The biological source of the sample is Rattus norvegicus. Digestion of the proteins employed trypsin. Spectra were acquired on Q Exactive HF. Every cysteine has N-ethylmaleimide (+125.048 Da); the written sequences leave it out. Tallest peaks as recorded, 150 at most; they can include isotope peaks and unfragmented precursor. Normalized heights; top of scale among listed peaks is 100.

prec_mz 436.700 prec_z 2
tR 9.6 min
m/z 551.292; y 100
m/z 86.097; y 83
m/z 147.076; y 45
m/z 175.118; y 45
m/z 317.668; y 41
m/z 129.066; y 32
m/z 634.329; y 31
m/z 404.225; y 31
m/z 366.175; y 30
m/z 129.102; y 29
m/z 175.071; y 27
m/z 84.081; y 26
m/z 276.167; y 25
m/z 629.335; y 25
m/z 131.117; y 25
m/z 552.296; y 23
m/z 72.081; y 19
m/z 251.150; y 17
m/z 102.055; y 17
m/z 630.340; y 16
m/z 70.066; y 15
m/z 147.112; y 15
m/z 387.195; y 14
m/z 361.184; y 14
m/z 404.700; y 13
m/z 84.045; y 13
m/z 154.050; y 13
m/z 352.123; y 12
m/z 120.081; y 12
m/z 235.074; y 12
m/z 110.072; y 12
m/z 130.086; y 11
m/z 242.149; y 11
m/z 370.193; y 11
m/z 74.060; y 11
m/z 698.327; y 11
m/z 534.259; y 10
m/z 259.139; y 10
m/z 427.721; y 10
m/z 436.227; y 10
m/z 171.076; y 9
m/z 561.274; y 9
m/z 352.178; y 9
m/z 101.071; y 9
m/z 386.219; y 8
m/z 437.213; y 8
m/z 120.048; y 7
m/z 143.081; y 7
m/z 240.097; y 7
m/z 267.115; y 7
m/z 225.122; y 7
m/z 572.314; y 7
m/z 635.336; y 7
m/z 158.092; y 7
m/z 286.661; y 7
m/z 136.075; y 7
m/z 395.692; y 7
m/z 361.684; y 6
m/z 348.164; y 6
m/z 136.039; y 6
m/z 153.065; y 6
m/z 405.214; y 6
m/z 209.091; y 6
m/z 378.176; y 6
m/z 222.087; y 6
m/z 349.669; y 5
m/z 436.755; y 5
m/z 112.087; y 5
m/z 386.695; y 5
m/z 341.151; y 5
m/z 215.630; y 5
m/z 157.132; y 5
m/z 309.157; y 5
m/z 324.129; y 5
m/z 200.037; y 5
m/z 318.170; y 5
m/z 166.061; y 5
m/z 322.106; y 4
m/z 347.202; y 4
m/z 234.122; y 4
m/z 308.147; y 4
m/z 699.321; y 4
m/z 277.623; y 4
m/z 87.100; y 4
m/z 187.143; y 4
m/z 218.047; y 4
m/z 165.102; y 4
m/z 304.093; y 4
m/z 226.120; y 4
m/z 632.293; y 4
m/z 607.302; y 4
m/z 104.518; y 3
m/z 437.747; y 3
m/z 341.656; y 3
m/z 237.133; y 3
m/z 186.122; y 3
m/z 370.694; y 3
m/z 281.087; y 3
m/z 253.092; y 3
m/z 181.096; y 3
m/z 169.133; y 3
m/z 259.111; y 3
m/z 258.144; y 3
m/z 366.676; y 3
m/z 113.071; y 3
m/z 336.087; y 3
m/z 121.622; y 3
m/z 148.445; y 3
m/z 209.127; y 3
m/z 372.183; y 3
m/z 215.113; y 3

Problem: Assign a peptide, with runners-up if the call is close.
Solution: SSM(+15.99)FQTR (prob. 99%)

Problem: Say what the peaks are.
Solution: 175.118 = y1, 276.167 = y2, 404.225 = y3, 551.292 = y4, 698.327 = y5, 349.669 = y5++, 175.071 = b2, 322.106 = b3, 158.092 = y1-NH3, 259.139 = y2-NH3, 387.195 = y3-NH3, 634.329 = y5-CH4SO, 317.668 = y5-CH4SO++, 341.151 = y5-NH3++, 304.093 = b3-H2O, 147.076 = a2, 404.700 = p-CH4SO++, 74.060 = imm T, 84.045 = imm Q-NH3, 101.071 = imm Q, 112.087 = imm R-NH3, 120.081 = imm F, 318.170 = y5-CH4SO++ M+1, 341.656 = y5-NH3++ M+1, 552.296 = y4 M+1, 635.336 = y5-CH4SO M+1

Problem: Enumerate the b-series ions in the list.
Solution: b2 and b3.

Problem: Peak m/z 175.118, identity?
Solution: m/z 175.118 is due to y1, that is, the last residue (R), charge 1+.

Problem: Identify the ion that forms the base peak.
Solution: The peak at m/z 551.292 is assigned to y4, which represents the last 4 residues (FQTR), charge 1+.